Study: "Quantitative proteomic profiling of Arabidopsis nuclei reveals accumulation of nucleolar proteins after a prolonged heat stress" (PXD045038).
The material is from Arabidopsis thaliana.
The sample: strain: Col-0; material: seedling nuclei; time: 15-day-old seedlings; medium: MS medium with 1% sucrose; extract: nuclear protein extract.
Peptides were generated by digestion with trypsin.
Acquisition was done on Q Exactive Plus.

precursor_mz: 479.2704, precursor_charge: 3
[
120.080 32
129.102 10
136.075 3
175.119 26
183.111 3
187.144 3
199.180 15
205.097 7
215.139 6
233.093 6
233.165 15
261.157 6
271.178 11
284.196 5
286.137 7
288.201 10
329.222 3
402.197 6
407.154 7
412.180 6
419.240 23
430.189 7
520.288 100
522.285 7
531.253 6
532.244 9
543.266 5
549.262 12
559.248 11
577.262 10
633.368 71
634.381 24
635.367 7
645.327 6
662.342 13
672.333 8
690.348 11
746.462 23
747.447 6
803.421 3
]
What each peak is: {"175.12": "y1 +R", "288.20": "y2 +L", "419.24": "y3 +M", "520.29": "y4 +T", "633.37": "y5 +I", "746.46": "y6 +I", "261.16": "b2 +IF", "577.26": "b6", "690.35": "b7 +L", "803.42": "b8 +I", "271.18": "y2-NH3", "559.25": "b6-H2O", "672.33": "b7-H2O", "233.17": "a2", "549.26": "a6", "662.34": "a7", "187.14": "IT-CO internal", "205.10": "FG internal", "215.14": "IT internal", "233.09": "TM internal", "284.20": "GLI internal", "286.14": "DGL internal", "407.15": "FGSD internal", "120.08": "immonium F"}
Best hit: IFGSDGLIITMLR
Probability: 99%
Modified residues: none
Chemical formula: C65H110N16O18S
Calculated monoisotopic mass: 1434.7905 Da
Matched intensity: 78%
Neutral mass: 1434.789 Da
Residues the ladder does not order: I1-F2, G3-G6